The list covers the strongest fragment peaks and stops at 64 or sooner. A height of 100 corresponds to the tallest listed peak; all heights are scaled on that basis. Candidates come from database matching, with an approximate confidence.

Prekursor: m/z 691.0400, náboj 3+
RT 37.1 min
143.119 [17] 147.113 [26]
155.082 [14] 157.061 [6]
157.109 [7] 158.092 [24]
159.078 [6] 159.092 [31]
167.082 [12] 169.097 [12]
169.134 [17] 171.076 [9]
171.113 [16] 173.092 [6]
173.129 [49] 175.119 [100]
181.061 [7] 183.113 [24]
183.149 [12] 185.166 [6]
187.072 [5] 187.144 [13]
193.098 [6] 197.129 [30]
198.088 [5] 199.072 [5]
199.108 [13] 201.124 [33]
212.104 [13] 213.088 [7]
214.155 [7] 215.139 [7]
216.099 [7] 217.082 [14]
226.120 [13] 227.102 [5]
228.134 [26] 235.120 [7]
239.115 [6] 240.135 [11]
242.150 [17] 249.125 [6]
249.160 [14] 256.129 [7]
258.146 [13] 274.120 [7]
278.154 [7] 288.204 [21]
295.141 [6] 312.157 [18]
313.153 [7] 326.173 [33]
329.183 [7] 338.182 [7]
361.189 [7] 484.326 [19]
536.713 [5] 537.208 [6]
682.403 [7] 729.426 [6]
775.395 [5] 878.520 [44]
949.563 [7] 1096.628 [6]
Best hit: TVQLYGPTN[+0.9840]FAPVVTHVAR, probability 0.55 / TVQLYGPTNFAPVVTHVAR at M+1, probability 0.30
Protein: Copine-5 (CPNE5, Q9HCH3)
Position in protein: 425-443
Species: Homo sapiens
Neutral mass: 2070.098 Da
Matched peaks for the leading candidate: y1-H2O = 157.109, y1-NH3 = 158.092, a2 = 173.129, y1 = 175.119, b2-H2O = 183.113, b2 = 201.124, int. GPT = 256.129, b3-NH3 = 312.157, b3 = 329.183, int. VTH = 338.182, y6 = 682.403, y8 = 878.520, y9 = 949.563, y10 = 1096.628

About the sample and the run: Source organism: Homo sapiens. The study asks whether protein cargo in exosomes stays ubiquitylated, by profiling the proteome and ubiquitylation sites of human urinary exosomes. Exosome proteins were fractionated and analysed as a total proteome. Ubiquitin-remnant peptides were enriched by immunoprecipitation to map ubiquitylation sites and linkage types. Sample conditions: material: urinary exosomes. The peptides come from proteins digested with trypsin. Tandem mass spectra were obtained by HCD.